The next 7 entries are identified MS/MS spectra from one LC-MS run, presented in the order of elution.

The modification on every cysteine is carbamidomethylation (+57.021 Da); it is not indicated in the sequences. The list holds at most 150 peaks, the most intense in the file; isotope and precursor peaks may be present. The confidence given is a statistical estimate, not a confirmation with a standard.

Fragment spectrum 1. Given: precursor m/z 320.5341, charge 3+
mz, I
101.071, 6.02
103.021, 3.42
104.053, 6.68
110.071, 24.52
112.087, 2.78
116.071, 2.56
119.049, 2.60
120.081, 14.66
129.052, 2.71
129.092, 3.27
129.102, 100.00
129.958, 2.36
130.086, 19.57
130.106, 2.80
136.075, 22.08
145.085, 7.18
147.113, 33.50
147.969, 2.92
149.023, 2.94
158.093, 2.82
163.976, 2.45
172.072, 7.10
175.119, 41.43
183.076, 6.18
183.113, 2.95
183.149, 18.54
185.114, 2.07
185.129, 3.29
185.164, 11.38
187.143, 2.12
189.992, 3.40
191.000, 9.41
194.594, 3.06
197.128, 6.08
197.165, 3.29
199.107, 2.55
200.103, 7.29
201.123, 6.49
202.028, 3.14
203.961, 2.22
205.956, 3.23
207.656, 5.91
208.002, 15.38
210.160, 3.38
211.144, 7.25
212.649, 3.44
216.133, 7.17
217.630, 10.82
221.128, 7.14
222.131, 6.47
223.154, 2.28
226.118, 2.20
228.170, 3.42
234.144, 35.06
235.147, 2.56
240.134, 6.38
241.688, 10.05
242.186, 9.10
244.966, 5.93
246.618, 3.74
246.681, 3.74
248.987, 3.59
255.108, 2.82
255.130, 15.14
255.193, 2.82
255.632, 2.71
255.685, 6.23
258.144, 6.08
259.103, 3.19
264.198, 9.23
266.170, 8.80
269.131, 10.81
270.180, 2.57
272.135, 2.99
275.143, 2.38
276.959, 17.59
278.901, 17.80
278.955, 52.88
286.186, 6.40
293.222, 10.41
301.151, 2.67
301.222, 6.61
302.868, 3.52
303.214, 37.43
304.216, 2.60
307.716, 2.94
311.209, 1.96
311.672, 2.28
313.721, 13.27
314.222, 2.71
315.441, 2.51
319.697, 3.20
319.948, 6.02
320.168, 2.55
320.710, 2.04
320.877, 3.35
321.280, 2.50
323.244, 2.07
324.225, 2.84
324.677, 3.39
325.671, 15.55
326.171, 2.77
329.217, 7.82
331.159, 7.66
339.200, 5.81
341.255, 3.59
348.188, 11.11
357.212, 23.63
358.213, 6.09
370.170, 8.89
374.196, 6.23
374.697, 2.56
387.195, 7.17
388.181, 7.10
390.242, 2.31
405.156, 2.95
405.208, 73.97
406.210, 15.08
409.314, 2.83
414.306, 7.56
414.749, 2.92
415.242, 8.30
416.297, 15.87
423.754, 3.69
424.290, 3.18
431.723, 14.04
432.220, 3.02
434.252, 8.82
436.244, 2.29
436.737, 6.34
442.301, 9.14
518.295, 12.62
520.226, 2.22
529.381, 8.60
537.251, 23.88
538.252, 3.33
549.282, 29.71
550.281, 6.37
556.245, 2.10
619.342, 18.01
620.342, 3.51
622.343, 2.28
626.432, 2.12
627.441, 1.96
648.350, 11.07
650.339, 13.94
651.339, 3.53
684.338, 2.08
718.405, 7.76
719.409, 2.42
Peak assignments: y1-H2O = 129.102, y1-NH3 = 130.086, y1-H2O+i = 130.106, y1 = 147.113, y4-NH3(2+) = 194.594, b4-H2O(2+) = 212.649, y2-H2O = 216.133, y2 = 234.144, y2+i = 235.147, b2 = 242.186, internal GNS = 259.103, internal KVT-H2O = 311.209, b3-H2O = 323.244, b3-NH3 = 324.225, internal KVT = 329.217, y3-NH3 = 331.159, b3 = 341.255, y3 = 348.188, y4-H2O = 387.195, y4-NH3 = 388.181, y4 = 405.208, y4+i = 406.210, a4 = 414.306, y8-H2O(2+) = 414.749, y8-NH3(2+) = 415.242, y8(2+) = 423.754, b4-H2O = 424.290, b4 = 442.301, y5 = 518.295, y6 = 619.342, y6+i = 620.342, y7 = 718.405, y7+i = 719.409
Top hit: IKVTLGNSK (prob. 0.99)
Formula: C42H78N12O13
Intensity explained: 33%
From protein: ADP-ribosylation factor-like protein 4A (ARL4A, P40617)

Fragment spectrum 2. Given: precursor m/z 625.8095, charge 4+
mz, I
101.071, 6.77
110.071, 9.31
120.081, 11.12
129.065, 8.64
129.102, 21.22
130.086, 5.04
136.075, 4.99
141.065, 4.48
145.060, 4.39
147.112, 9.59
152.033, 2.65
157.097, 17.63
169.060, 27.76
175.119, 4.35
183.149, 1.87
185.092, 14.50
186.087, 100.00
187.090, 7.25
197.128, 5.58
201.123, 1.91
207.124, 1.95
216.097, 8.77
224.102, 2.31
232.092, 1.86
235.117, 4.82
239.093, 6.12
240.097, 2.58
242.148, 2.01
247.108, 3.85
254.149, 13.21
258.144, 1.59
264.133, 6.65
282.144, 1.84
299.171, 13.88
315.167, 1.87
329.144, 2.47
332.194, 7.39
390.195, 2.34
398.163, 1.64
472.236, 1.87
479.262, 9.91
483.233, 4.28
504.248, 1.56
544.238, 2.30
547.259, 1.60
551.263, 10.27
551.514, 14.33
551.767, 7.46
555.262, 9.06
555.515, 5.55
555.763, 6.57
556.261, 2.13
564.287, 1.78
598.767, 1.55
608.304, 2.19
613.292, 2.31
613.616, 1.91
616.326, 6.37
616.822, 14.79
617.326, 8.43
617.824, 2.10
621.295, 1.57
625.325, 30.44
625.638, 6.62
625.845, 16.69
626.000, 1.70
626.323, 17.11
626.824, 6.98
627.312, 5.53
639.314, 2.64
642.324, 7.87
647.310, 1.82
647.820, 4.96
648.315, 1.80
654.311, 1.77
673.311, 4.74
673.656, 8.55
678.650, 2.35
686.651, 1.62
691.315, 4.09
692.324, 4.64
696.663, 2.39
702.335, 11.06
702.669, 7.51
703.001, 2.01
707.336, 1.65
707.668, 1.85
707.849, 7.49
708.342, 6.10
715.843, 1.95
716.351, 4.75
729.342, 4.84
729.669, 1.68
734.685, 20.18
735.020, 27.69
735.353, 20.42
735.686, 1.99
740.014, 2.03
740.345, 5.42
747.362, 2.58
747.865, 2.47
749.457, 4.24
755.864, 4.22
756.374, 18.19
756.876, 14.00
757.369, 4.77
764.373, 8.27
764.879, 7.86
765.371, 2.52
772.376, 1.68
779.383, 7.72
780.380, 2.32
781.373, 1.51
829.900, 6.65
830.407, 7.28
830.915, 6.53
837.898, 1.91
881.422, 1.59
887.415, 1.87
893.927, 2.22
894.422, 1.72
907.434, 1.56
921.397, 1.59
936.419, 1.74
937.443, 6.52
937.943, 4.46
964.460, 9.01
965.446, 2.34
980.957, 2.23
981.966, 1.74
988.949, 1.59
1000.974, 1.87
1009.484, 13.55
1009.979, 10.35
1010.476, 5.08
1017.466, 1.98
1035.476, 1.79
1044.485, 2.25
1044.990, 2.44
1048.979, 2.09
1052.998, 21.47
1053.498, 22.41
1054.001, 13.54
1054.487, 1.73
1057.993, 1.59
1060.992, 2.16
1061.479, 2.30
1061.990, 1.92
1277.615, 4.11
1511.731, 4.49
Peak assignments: imm(Q) = 101.071, imm(H) = 110.071, imm(F) = 120.081, y1-H2O = 129.102, y1-NH3 = 130.086, imm(Y) = 136.075, internal SG = 145.060, y1 = 147.112, internal PS-CO = 157.097, b2-NH3 = 169.060, internal PS = 185.092, b2 = 186.087, b2+i = 187.090, internal PH-CO = 207.124, internal SQ = 216.097, internal SGS = 232.092, internal PH = 235.117, internal QL = 242.148, y2-NH3 = 258.144, b3-NH3 = 282.144, b3 = 299.171, y3-NH3 = 315.167, internal PSGS = 329.144, y3 = 332.194, y6(2+) = 390.195, y12(3+) = 472.236, y4 = 479.262, internal PSGSSQ = 544.238, y20(4+) = 551.263, y20(4+)+i = 551.514, y20(4+)+2i = 551.767, precursor-H2O(4+) = 621.295, y11(2+) = 639.314, y5 = 642.324, y17(3+) = 654.311, y18(3+) = 673.311, y19(3+) = 702.335, y19(3+)+i = 702.669, y19(3+)+2i = 703.001, y12(2+) = 707.849, y20(3+) = 734.685, y20(3+)+i = 735.020, y20(3+)+2i = 735.353, y20(3+)+3i = 735.686, y13(2+) = 756.374, y13(2+)+i = 756.876, y21(3+) = 772.376, y6 = 779.383, y6+i = 780.380, y14(2+) = 829.900, y14(2+)+i = 830.407, y14(2+)+2i = 830.915, y15(2+) = 893.927, y15(2+)+i = 894.422, y7 = 907.434, y16(2+) = 937.443, y16(2+)+i = 937.943, y8 = 964.460, y17(2+) = 980.957, y18-NH3(2+) = 1000.974, y18(2+) = 1009.484, y18(2+)+i = 1009.979, y18(2+)+2i = 1010.476, y19-NH3(2+) = 1044.485, y19-NH3(2+)+i = 1044.990, y19(2+) = 1052.998, y19(2+)+i = 1053.498, y19(2+)+2i = 1054.001, y11 = 1277.615, y13 = 1511.731
Top hit: GQLPSGSSQFPHGQKGQHYFGQK (prob. 0.99)
Formula: C111H162N34O33
Intensity explained: 65%
From protein: Semenogelin-2 (SEMG2, Q02383)

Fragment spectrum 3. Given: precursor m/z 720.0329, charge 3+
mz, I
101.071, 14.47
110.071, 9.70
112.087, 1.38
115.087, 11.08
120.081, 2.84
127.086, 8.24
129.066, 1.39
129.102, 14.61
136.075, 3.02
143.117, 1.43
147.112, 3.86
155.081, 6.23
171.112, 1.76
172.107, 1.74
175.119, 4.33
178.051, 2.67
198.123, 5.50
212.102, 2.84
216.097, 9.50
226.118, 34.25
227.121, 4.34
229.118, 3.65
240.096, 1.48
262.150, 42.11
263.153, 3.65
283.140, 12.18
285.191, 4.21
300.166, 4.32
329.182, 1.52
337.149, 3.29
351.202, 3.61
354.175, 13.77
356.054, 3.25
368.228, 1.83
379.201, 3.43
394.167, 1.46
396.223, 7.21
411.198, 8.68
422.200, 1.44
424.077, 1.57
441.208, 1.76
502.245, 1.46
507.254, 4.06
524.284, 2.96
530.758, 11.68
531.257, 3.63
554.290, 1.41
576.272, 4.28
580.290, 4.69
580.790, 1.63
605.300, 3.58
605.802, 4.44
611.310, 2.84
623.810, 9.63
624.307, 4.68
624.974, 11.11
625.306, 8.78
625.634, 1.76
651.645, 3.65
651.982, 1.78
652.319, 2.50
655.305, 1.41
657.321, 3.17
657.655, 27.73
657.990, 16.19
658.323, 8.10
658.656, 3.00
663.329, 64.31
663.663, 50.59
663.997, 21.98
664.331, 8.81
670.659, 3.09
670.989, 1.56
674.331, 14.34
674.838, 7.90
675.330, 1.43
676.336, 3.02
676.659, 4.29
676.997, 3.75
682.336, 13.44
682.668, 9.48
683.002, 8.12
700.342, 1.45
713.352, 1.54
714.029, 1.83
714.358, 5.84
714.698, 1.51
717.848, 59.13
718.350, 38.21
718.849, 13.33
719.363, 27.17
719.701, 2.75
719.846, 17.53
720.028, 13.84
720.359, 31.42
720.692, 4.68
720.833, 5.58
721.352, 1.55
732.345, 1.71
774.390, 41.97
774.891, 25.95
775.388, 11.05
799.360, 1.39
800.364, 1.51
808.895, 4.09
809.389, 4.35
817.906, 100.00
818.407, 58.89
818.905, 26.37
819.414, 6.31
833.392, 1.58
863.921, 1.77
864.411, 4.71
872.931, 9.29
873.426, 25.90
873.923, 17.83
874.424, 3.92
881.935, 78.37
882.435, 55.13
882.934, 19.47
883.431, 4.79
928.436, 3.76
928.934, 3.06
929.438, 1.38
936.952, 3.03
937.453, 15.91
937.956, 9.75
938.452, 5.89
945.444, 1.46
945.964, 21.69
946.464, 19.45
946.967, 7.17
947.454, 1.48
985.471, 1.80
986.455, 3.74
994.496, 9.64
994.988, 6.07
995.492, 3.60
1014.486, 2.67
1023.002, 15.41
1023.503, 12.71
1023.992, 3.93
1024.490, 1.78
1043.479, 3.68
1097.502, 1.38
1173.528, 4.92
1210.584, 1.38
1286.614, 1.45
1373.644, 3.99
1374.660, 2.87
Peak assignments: imm(Q) = 101.071, imm(R-NH3) = 112.087, internal GP-CO = 127.086, a2 = 143.117, internal GP = 155.081, b2 = 171.112, y1 = 175.119, internal PQ-CO = 198.123, internal QS = 216.097, internal PQ = 226.118, internal PQ+i = 227.121, y2 = 262.150, y2+i = 263.153, internal GPQ = 283.140, internal QSI = 329.182, internal PQQ = 354.175, a4 = 368.228, b4 = 396.223, internal GPQQ = 411.198, internal PQQS = 441.208, y9(2+) = 502.245, b5-NH3 = 507.254, b5 = 524.284, y10(2+) = 530.758, y10(2+)+i = 531.257, internal PQQSI = 554.290, y11(2+) = 580.290, y11(2+)+i = 580.790, b6 = 611.310, y12(2+) = 623.810, y12(2+)+i = 624.307, y19(3+) = 663.329, y19(3+)+i = 663.663, y19(3+)+2i = 663.997, y19(3+)+3i = 664.331, y13(2+) = 674.331, y13(2+)+i = 674.838, y20(3+) = 682.336, y20(3+)+i = 682.668, y20(3+)+2i = 683.002, precursor-H2O(3+) = 714.029, precursor-NH3(3+) = 714.358, precursor-NH3(3+)+i = 714.698, y14(2+) = 717.848, y14(2+)+i = 718.350, y14(2+)+2i = 718.849, precursor(3+) = 720.028, precursor(3+)+i = 720.359, precursor(3+)+2i = 720.692, y15(2+) = 774.390, y15(2+)+i = 774.891, y15(2+)+2i = 775.388, y16-H2O(2+) = 808.895, y16(2+) = 817.906, y16(2+)+i = 818.407, y16(2+)+2i = 818.905, y16(2+)+3i = 819.414, y17-H2O(2+) = 872.931, y17-NH3(2+) = 873.426, y17-NH3(2+)+i = 873.923, y17-NH3(2+)+2i = 874.424, y17(2+) = 881.935, y17(2+)+i = 882.435, y17(2+)+2i = 882.934, y17(2+)+3i = 883.431, y18-H2O(2+) = 936.952, y18-NH3(2+) = 937.453, y18-NH3(2+)+i = 937.956, y18-NH3(2+)+2i = 938.452, y18(2+) = 945.964, y18(2+)+i = 946.464, y18(2+)+2i = 946.967, y9-H2O = 985.471, y9-NH3 = 986.455, y19(2+) = 994.496, y20-NH3(2+) = 1014.486, y20(2+) = 1023.002, y20(2+)+i = 1023.503, y10-NH3 = 1043.479
Top hit: IGPQQSISTSVGPSASQRN[+0.9840]SR (prob. 0.95)
Formula: C87H148N30O34
Intensity explained: 79%
From protein: Ras-related protein Rab-2B (RAB2B, Q8WUD1)

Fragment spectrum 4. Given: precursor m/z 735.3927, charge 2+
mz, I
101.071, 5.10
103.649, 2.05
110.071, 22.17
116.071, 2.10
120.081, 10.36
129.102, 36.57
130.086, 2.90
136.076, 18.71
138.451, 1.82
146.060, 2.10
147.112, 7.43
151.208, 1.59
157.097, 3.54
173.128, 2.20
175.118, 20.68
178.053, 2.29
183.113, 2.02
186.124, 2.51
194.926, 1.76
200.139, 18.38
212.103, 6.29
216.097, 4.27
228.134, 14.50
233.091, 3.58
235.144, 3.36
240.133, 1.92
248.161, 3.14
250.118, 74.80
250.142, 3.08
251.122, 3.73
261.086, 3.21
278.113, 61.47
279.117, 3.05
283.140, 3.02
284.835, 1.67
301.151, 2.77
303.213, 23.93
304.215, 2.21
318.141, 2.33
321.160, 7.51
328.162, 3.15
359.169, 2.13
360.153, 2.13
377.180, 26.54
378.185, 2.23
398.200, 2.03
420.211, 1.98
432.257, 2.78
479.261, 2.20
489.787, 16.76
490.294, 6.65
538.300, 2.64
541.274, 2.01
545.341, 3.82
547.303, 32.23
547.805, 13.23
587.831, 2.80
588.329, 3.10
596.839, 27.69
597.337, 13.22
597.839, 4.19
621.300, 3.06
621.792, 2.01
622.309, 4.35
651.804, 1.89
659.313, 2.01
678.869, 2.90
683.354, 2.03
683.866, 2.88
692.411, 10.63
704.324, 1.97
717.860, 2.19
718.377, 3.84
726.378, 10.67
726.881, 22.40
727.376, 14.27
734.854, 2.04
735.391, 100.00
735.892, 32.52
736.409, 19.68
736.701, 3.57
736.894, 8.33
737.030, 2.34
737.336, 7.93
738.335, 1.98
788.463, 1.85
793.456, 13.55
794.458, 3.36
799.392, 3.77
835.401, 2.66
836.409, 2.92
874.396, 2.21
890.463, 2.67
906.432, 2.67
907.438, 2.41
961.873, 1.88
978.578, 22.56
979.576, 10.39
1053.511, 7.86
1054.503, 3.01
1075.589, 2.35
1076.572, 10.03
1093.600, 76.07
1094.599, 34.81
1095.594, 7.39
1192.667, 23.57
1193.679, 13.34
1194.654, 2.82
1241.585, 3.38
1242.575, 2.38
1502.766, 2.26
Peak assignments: imm(F) = 120.081, imm(Y) = 136.076, y1 = 175.118, internal GK = 186.124, a2 = 250.118, a2+i = 251.122, b2-NH3 = 261.086, b2 = 278.113, b2+i = 279.117, internal N[+0.9840]GK = 301.151, y2 = 303.213, y2+i = 304.215, b3-H2O = 359.169, b3-NH3 = 360.153, b3 = 377.180, b3+i = 378.185, y3 = 432.257, y8(2+) = 489.787, y9-H2O(2+) = 538.300, y4 = 545.341, y9(2+) = 547.303, y9(2+)+i = 547.805, y10-H2O(2+) = 587.831, y10-NH3(2+) = 588.329, y10(2+) = 596.839, y10(2+)+i = 597.337, y10(2+)+2i = 597.839, b6-H2O = 659.313, y5 = 692.411, precursor-H2O(2+) = 726.378, precursor-NH3(2+) = 726.881, precursor-NH3(2+)+i = 727.376, precursor(2+) = 735.391, precursor(2+)+i = 735.892, y6 = 793.456, y6+i = 794.458, y8 = 978.578, y8+i = 979.576, y9-H2O = 1075.589, y9-NH3 = 1076.572, y9 = 1093.600, y9+i = 1094.599, y9+2i = 1095.594, y10 = 1192.667, y10+i = 1193.679
Top hit: NYVN[+0.9840]GKTFLEKR (prob. 0.99)
Formula: C66H104N18O20
Intensity explained: 72%
From protein: Proteasome subunit alpha type-2 (PSMA2, P25787)

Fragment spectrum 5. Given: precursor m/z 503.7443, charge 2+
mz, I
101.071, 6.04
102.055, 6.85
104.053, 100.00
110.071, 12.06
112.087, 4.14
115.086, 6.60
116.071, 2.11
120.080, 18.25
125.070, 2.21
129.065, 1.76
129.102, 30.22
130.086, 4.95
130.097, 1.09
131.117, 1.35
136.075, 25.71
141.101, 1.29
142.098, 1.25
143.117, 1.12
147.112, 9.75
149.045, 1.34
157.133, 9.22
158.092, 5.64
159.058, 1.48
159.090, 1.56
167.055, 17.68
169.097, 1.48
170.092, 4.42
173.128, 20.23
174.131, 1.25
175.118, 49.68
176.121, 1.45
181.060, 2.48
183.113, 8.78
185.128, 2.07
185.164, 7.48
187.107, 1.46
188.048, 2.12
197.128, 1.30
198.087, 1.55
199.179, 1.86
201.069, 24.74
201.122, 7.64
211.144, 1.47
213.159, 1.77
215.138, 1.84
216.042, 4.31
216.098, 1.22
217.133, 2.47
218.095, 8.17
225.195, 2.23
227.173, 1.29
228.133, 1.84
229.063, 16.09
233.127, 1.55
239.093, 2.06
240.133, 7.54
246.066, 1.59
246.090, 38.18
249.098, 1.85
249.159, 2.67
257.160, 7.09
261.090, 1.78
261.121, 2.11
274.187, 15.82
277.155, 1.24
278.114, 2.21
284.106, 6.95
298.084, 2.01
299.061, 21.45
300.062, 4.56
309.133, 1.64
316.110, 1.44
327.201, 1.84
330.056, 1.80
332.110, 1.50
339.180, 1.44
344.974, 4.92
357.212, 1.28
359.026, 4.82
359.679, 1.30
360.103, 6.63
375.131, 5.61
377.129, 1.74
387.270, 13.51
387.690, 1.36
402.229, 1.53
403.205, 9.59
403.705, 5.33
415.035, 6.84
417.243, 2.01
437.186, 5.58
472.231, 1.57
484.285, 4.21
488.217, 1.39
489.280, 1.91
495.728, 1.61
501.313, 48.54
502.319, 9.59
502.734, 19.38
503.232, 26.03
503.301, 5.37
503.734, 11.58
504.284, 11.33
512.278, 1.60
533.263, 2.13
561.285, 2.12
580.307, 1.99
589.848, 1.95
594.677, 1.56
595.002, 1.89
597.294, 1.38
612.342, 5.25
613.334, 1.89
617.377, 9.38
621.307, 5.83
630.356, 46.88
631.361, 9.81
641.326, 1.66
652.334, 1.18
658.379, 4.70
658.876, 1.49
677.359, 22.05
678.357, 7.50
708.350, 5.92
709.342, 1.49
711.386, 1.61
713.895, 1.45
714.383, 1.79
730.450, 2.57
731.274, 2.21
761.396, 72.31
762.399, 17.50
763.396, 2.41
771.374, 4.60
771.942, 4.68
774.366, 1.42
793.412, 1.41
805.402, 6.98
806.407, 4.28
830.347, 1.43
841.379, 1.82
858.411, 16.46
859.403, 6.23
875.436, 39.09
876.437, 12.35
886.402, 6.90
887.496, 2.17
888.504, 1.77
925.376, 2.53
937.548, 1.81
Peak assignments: imm(E) = 102.055, imm(M) = 104.053, imm(R-NH3) = 112.087, y1-NH3 = 158.092, y1 = 175.118, y1+i = 176.121, internal LV-CO = 185.164, internal LV = 213.159, a2 = 218.095, internal NL = 228.133, b2-NH3 = 229.063, b2 = 246.090, y2-NH3 = 257.160, internal ME = 261.090, y2 = 274.187, internal NLV = 327.201, b3-NH3 = 360.103, internal NME = 375.131, b3 = 377.129, y3 = 387.270, y4-NH3 = 484.285, internal MENL = 488.217, y4 = 501.313, y4+i = 502.319, y5-H2O = 612.342, y5-NH3 = 613.334, y5 = 630.356, y5+i = 631.361, y6 = 761.396, y6+i = 762.399, y6+2i = 763.396, y7-NH3 = 858.411, y7 = 875.436, y7+i = 876.437
Top hit: MNMENLVR (prob. 0.99)
Formula: C40H71N13O13S2
Intensity explained: 50%
From protein: DPY30 domain-containing protein 1 (DYDC1, Q8WWB3)

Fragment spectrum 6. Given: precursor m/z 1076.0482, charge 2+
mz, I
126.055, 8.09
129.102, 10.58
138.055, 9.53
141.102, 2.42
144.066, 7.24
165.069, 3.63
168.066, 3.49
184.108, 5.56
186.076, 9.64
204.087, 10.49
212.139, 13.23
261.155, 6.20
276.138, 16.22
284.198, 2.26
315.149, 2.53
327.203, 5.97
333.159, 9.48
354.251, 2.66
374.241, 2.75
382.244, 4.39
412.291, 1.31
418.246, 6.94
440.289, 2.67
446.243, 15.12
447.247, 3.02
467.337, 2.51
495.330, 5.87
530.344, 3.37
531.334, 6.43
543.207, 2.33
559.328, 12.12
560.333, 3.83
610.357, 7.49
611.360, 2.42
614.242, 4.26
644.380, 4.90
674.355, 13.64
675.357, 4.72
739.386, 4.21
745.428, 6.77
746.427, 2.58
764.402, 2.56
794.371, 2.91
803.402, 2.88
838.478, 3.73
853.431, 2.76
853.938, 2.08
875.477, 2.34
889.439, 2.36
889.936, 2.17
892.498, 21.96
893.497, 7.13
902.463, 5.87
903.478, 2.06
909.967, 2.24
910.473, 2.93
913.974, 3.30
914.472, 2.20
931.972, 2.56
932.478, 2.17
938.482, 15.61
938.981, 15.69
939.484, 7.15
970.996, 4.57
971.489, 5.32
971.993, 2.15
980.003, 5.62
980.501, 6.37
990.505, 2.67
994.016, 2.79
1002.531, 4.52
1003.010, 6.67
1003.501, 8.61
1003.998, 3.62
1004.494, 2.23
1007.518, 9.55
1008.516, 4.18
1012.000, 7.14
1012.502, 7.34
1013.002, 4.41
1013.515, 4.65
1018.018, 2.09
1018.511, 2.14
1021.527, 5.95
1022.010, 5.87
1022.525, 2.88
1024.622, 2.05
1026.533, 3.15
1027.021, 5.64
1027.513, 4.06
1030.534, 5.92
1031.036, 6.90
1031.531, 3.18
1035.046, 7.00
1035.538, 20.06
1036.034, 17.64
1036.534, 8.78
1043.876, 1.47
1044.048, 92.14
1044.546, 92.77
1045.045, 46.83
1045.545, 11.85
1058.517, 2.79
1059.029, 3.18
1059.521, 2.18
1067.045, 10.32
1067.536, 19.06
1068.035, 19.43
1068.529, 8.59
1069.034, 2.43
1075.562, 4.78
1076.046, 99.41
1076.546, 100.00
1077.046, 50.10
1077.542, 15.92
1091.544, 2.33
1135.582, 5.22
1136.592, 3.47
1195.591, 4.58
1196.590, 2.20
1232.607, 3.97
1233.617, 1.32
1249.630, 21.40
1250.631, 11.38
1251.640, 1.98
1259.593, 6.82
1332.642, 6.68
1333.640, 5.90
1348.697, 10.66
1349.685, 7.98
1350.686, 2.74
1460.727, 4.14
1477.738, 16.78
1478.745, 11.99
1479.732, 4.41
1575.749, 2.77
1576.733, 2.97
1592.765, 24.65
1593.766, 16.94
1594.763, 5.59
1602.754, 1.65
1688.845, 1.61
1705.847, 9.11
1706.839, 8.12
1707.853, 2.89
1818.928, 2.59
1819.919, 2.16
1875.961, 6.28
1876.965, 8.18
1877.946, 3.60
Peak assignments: y1-H2O = 129.102, b2-CH4SO = 212.139, y2 = 261.155, b2 = 276.138, internal GLI = 284.198, b3-H2O = 315.149, b3 = 333.159, y3 = 374.241, b4-CH4SO = 382.244, internal KGLI = 412.291, a4 = 418.246, b4 = 446.243, b4+i = 447.247, b5-CH4SO = 495.330, y4 = 530.344, a5 = 531.334, b5 = 559.328, b5+i = 560.333, b6-CH4SO = 610.357, b6-CH4SO+i = 611.360, y5 = 644.380, b6 = 674.355, b6+i = 675.357, y6 = 745.428, y6+i = 746.427, b7 = 803.402, y14(2+) = 853.431, y14(2+)+i = 853.938, y7-NH3 = 875.477, b15(2+) = 889.439, b15(2+)+i = 889.936, y7 = 892.498, y7+i = 893.497, b8 = 902.463, y15(2+) = 909.967, y15(2+)+i = 910.473, y16(2+) = 938.482, y16(2+)+i = 938.981, y16(2+)+2i = 939.484, y8-NH3 = 990.505, y17-NH3(2+) = 994.016, y17(2+) = 1002.531, y8 = 1007.518, y8+i = 1008.516, precursor-CH4SO(2+) = 1044.048, precursor-CH4SO(2+)+i = 1044.546, precursor-CH4SO(2+)+2i = 1045.045, precursor-CH4SO(2+)+3i = 1045.545, precursor-H2O(2+) = 1067.045, precursor-NH3(2+) = 1067.536, precursor-NH3(2+)+i = 1068.035, precursor-NH3(2+)+2i = 1068.529, precursor-NH3(2+)+3i = 1069.034, precursor(2+) = 1076.046, precursor(2+)+i = 1076.546, precursor(2+)+2i = 1077.046, precursor(2+)+3i = 1077.542, y9 = 1135.582, y9+i = 1136.592, b11-CH4SO = 1195.591, b11-CH4SO+i = 1196.590, y10-NH3 = 1232.607, y10-NH3+i = 1233.617, y10 = 1249.630, y10+i = 1250.631, y10+2i = 1251.640, b11 = 1259.593, y11 = 1348.697, y12-NH3 = 1460.727, y12 = 1477.738, y12+i = 1478.745, y13-NH3 = 1575.749, y13 = 1592.765, y13+i = 1593.766, y13+2i = 1594.763, y14-NH3 = 1688.845, y14 = 1705.847, y14+i = 1706.839, y14+2i = 1707.853, y15 = 1818.928, y15+i = 1819.919, y16 = 1875.961, y16+i = 1876.965
Top hit: M[+15.9949]KGLIDEVNQDFTNRINK (prob. 0.99)
Formula: C91H151N27O31S
Intensity explained: 76%
From protein: Fibrinogen alpha chain (FGA, P02671)

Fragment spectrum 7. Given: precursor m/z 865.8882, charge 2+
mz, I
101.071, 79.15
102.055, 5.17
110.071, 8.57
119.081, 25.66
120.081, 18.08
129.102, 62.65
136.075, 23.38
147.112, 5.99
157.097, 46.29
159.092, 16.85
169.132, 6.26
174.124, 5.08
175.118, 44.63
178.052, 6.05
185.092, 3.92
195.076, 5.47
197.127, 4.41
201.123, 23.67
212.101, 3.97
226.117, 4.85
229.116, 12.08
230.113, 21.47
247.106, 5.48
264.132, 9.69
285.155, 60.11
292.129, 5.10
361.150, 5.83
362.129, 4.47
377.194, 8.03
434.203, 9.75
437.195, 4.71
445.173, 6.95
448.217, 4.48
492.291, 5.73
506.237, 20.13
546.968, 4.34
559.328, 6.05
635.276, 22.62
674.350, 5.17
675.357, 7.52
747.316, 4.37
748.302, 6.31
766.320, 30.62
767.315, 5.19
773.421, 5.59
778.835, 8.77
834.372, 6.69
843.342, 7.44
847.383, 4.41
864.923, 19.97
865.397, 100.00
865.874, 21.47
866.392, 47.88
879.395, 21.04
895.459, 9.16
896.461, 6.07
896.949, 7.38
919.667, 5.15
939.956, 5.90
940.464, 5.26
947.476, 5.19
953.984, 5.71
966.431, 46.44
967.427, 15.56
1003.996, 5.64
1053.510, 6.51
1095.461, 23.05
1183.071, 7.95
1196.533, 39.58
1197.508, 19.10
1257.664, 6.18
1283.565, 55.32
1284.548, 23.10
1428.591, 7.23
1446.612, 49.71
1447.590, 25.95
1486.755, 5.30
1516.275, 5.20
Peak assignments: imm(Q) = 101.071, imm(E) = 102.055, a2 = 129.102, imm(Y) = 136.075, b2 = 157.097, y1 = 175.118, internal SL = 201.123, internal QY-CO = 264.132, b3 = 285.155, internal QY = 292.129, y3 = 377.194, b4 = 448.217, y4 = 506.237, y5 = 635.276, b7-H2O = 747.316, b7-NH3 = 748.302, y6 = 766.320, y13-H2O(2+) = 778.835, b8-H2O = 834.372, y7 = 879.395, y8 = 966.431, y8+i = 967.427, y9 = 1095.461, y10 = 1196.533, y11 = 1283.565, y12-H2O = 1428.591, y12 = 1446.612
Top hit: GVQYSTESLMEEMAR (prob. 0.99)
Formula: C71H115N19O27S2
Intensity explained: 56%

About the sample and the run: The analysed material came from Homo sapiens. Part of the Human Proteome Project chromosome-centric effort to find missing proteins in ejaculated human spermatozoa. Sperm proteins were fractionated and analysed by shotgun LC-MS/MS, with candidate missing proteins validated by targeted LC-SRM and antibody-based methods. Sample details: material: ejaculated spermatozoa. Digested with trypsin. Fragmentation was done with HCD.